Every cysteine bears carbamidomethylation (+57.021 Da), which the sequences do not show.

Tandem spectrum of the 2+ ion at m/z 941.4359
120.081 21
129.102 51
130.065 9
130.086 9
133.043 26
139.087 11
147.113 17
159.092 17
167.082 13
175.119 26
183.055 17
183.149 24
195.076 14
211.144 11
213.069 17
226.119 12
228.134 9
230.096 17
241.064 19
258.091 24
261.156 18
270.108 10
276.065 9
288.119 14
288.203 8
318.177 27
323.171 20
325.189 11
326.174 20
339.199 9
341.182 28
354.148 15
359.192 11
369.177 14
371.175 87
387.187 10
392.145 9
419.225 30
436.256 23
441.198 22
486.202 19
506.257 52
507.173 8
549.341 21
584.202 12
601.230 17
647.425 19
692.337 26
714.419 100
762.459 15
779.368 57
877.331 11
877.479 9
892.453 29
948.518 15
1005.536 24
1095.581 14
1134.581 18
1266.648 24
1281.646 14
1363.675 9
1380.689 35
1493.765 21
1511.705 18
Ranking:
- CPLDDFELLSWSTGNK: almost certain, 99%
Mods: only the fixed ones | Explained intensity: 53% | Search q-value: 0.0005 | Observed mass: 1880.857 Da
Ions assigned: immonium F (120.081) | y1-H2O (129.102) | y1-NH3 (130.086) | a1 (133.043) | y1 (147.113) | immonium W (159.092) | internal PL-CO (183.149) | internal PL (211.144) | a2 (230.096) | b2 (258.091) | y2 (261.156) | y3 (318.177) | internal PLD (326.174) | b3 (371.175) | internal DFE (392.145) | y4 (419.225) | internal PLDD (441.198) | b4 (486.202) | y5 (506.257) | internal DDFE (507.173) | b5 (601.230) | y6 (692.337) | y7 (779.368) | y8 (892.453) | y9 (1005.536) | y10 (1134.581) | y11 (1281.646) | y13 (1511.705)

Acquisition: The study covers Spodoptera frugiperda and Trichoplusia ni. Sample details: strain: Sf21; material: cells; extract: tryptic peptides, high pH reversed-phase prefractionated; method: MaxQuant Andromeda peak list, HCD FTMS. Digestion of the proteins employed trypsin. Fragments with a clear isotope pattern were recalculated as singly charged ions.